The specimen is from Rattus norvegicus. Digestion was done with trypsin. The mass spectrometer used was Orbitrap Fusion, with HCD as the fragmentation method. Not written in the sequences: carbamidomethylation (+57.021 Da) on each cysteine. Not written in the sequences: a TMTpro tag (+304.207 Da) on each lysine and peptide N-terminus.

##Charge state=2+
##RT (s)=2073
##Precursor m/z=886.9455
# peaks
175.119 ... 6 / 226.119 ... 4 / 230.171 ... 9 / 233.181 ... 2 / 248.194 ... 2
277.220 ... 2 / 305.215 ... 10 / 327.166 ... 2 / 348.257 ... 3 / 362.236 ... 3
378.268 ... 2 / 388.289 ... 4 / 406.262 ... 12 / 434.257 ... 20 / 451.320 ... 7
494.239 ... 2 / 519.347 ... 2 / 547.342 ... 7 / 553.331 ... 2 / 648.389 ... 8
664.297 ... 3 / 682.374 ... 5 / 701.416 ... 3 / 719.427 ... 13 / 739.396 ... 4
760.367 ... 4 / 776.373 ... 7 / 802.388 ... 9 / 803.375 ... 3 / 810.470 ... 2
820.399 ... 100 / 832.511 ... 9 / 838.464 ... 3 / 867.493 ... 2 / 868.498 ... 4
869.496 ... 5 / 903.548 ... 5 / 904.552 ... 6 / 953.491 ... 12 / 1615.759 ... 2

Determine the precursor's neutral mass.
1771.876 Da = 2 × (m/z − 1.00728).

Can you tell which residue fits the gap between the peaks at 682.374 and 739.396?
A residue mass of 57.021, that of glycine (G), matches the observed gap of 57.022.

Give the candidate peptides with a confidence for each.
TFEGVDPQTTSMR [very high]

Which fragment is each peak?
175.119 = y1; 226.119 = internal PQ; 305.215 = whole tag; 327.166 = internal PQT; 378.268 = a1; 406.262 = b1; 494.239 = y4; 553.331 = b2; 682.374 = b3; 739.396 = b4; 802.388 = y7-H2O; 803.375 = y7-NH3; 810.470 = a5; 820.399 = y7; 838.464 = b5; 953.491 = b6
Likely also present: EITALAPSTMK, charge 2, m/z 885.52; its peaks: 451.320 = y1; 547.342 = b2; 648.389 = b3; 719.427 = b4; 832.511 = b5; 867.493 = y5; 903.548 = b6